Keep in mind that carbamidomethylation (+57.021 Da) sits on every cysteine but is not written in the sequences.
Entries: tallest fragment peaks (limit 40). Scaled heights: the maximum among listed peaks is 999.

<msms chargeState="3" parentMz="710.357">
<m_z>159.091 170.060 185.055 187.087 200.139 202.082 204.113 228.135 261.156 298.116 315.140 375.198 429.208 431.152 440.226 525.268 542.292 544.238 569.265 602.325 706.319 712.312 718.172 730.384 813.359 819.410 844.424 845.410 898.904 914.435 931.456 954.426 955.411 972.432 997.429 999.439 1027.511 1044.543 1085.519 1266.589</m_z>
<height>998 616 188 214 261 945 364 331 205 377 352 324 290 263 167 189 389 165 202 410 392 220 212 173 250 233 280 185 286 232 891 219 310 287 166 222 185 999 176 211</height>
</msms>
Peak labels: [(261.16, "y2 +NK"), (375.20, "y3 +N"), (602.33, "y5 +NL"), (730.38, "y6 +Q"), (844.42, "y7 +N"), (931.46, "y8 +S"), (1044.54, "y9 +L"), (202.08, "b2 +SN"), (429.21, "b4 +IN"), (542.29, "b5 +I"), (972.43, "b9"), (1085.52, "b10 +I"), (914.44, "y8-NH3"), (1027.51, "y9-NH3"), (185.06, "b2-NH3"), (525.27, "b5-NH3"), (954.43, "b9-H2O"), (955.41, "b9-NH3"), (200.14, "internal NI-CO"), (228.14, "internal NI"), (431.15, "internal SN[Deamidated]NN")]
Potential peptides:
#1 SNINISN[Deamidated]NNILSNQNLNNK: possible
#2 SNINISNN[Deamidated]NILSNQNLNNK: unlikely
#3 SNINISNNN[Deamidated]ILSNQNLNNK: unlikely
Localization is not certain.

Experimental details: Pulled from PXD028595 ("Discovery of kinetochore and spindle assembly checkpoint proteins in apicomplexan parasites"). Species: Plasmodium berghei anka. Conditions of this sample: strain: ANKA; extract: immunoprecipitation (on-bead digest). For these measurements the instrument was Q Exactive HF.